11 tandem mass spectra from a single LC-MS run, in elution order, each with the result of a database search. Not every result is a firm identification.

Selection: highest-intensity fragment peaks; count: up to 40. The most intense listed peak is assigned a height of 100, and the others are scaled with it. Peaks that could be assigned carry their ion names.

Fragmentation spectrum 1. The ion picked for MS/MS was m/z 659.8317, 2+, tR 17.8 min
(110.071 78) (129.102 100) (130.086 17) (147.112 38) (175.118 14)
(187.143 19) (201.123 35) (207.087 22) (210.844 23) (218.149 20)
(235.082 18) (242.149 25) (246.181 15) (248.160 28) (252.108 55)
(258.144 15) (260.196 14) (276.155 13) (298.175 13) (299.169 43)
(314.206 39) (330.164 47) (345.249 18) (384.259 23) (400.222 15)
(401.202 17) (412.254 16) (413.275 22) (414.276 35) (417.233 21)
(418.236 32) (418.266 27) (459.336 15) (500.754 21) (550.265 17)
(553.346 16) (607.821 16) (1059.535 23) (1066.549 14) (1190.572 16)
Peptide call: no peptide assigned

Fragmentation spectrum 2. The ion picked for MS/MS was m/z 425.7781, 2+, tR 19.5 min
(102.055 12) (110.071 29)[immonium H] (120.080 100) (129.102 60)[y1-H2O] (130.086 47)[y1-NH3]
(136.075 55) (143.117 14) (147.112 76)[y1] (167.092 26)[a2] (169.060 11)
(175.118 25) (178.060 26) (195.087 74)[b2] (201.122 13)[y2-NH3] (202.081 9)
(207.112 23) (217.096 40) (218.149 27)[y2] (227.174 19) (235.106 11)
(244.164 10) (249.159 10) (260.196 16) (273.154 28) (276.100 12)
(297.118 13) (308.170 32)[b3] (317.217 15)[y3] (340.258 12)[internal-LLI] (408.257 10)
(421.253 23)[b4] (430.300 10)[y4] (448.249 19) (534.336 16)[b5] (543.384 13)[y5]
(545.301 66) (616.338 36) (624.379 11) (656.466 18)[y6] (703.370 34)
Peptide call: GHLLIVAK (secure, 99%)
Cleavages seen: 6 of 7
Protein match: Histidine triad nucleotide-binding protein 1-like (LOC116301312, A0A6P8IH83)

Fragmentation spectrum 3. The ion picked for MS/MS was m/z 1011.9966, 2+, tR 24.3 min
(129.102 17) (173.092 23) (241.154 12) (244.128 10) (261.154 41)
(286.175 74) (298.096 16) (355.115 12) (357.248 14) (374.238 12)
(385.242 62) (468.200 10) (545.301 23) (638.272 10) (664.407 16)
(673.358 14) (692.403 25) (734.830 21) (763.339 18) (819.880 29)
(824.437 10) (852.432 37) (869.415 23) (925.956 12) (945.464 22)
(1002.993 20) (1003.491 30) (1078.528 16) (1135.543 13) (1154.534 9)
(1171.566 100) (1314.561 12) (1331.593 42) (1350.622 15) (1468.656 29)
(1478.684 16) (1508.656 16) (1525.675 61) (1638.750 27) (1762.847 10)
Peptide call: no confident match

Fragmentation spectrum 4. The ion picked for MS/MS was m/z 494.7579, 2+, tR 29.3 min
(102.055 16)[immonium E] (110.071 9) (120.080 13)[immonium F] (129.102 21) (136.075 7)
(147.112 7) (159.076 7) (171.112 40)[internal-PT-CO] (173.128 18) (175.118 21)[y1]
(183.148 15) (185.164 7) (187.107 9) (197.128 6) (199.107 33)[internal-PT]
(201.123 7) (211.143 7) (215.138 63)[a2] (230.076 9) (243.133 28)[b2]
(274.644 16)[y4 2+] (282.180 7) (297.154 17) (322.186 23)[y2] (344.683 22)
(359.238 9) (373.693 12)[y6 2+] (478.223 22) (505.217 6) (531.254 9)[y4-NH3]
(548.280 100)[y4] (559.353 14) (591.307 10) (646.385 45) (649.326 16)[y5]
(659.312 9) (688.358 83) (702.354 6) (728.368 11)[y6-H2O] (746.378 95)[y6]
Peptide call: LEPTPEFR (secure, 99%)
Cleavages seen: 5 of 7
Protein match: beta-N-acetylhexosaminidase (LOC116300351, A0A6P8IF06)

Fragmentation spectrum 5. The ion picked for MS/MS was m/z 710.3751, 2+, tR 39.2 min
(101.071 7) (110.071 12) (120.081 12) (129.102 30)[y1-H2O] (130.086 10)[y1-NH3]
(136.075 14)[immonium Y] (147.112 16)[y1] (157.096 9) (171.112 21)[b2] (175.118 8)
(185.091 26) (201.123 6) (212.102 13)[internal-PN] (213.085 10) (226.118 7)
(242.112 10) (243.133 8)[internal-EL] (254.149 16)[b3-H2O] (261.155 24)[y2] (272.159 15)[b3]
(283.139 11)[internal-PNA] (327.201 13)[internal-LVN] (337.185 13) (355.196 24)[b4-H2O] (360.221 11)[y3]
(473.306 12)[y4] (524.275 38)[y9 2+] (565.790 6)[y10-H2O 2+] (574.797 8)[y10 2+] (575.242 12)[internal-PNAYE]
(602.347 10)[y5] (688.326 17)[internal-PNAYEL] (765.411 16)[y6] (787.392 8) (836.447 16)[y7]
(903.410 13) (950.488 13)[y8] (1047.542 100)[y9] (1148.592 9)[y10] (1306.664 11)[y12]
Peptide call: IGTTPNAYELVNK (secure, 99%)
Cleavages seen: 12 of 12
Protein match: mRNA (guanine-N(7))-methyltransferase (LOC116289651, A0A6P8HIP5)

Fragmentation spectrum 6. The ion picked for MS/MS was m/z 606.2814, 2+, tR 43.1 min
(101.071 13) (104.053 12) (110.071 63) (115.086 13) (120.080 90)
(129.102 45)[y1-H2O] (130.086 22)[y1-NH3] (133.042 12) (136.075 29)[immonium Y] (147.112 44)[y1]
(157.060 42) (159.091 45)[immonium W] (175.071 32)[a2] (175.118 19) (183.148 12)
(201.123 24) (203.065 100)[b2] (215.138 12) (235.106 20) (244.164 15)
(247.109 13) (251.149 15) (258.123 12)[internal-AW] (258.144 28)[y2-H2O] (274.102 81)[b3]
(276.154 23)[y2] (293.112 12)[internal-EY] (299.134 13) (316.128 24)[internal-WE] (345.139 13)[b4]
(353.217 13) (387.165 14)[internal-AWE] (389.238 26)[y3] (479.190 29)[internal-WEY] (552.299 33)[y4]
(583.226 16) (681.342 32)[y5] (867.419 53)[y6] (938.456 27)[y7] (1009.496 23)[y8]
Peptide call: SDAAWEYIEK (secure, 99%)
Cleavages seen: 8 of 9
Protein match: LOW QUALITY PROTEIN: dynein beta chain, ciliary-like (LOC116291215, A0A6P8HER0)

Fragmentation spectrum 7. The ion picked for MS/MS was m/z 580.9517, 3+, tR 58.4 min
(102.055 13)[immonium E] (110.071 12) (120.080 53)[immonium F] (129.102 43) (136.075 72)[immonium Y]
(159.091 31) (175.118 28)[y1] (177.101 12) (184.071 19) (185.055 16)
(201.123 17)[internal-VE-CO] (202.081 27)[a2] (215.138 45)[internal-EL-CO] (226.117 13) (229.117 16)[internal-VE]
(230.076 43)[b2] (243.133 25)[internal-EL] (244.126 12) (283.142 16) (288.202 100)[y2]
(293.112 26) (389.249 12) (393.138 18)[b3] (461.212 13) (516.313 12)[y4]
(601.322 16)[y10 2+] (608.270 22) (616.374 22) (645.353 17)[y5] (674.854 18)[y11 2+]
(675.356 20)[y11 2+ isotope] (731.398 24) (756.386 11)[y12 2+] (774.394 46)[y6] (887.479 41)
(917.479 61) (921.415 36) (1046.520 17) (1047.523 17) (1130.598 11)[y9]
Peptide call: NDYFAD(me)KVEELDLR (uncertain, 45%); else NDYFADKVE(me)ELDLR (outside chance, 20%); else NDYFADK(me)VEELDLR (outside chance, 5%)

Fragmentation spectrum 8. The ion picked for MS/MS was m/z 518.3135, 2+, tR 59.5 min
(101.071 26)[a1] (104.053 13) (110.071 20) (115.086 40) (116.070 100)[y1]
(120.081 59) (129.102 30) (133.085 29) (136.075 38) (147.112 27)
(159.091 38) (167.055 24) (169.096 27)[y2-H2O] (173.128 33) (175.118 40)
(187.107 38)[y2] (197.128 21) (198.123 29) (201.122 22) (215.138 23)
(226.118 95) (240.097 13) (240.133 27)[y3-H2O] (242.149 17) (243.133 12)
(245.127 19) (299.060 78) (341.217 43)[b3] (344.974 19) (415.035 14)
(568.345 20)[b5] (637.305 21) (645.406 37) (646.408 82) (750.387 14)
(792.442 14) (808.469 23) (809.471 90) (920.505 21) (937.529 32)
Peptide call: QVLQVIPAAP (uncertain, 60%)

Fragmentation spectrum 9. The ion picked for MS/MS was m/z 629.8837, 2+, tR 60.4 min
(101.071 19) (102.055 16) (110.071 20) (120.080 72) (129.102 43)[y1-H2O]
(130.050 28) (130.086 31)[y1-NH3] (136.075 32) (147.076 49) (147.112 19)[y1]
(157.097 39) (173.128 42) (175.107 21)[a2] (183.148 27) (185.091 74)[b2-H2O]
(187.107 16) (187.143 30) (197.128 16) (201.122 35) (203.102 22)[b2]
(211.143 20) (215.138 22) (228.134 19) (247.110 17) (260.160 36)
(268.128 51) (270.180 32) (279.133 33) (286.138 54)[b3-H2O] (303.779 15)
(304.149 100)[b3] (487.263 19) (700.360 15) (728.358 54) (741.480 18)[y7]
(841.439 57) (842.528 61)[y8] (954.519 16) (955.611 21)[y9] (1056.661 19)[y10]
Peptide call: TTTITIPLLGTK (probable, 90%)
Cleavages seen: 5 of 11
Protein match: Uncharacterized protein LOC116303313 (LOC116303313, A0A6P8IQZ6)

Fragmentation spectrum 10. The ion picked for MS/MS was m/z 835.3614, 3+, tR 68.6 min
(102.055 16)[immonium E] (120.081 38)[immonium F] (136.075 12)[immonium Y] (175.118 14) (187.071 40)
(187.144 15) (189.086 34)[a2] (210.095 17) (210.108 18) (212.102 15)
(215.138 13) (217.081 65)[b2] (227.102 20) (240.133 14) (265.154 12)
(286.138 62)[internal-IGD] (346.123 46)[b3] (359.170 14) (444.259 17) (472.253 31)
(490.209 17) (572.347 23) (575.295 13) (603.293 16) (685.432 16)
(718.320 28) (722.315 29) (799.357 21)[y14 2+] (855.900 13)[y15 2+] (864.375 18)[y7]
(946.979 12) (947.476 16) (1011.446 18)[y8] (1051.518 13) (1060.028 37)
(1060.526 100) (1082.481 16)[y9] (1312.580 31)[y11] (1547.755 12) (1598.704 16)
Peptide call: SEEMSETIGDITEAFSSHYENK (probable, 90%)
Cleavages seen: 8 of 21
Protein match: Nucleolin-like (LOC116289661, A0A6P8HIJ3)

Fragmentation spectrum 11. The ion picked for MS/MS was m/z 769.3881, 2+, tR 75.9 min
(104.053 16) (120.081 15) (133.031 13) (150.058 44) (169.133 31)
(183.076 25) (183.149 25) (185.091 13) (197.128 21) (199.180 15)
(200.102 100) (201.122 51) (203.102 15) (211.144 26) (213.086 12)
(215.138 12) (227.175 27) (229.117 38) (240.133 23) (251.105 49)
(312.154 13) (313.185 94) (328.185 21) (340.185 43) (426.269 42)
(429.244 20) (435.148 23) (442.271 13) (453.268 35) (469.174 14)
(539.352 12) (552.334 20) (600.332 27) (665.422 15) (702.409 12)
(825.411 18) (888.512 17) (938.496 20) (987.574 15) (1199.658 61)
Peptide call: unassigned

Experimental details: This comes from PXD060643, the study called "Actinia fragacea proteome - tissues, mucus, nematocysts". Organism of origin: Actinia fragacea. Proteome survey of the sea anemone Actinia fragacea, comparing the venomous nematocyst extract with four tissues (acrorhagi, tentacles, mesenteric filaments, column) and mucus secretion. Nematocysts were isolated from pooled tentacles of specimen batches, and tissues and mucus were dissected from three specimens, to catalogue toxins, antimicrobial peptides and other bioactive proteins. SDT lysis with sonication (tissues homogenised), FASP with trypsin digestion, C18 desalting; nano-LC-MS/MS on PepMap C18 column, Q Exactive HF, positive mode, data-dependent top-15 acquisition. The sample: extract: SDT buffer protein extract, trypsin digest. For digestion, trypsin was used. Tandem mass spectra were obtained on Q Exactive HF by means of HCD fragmentation.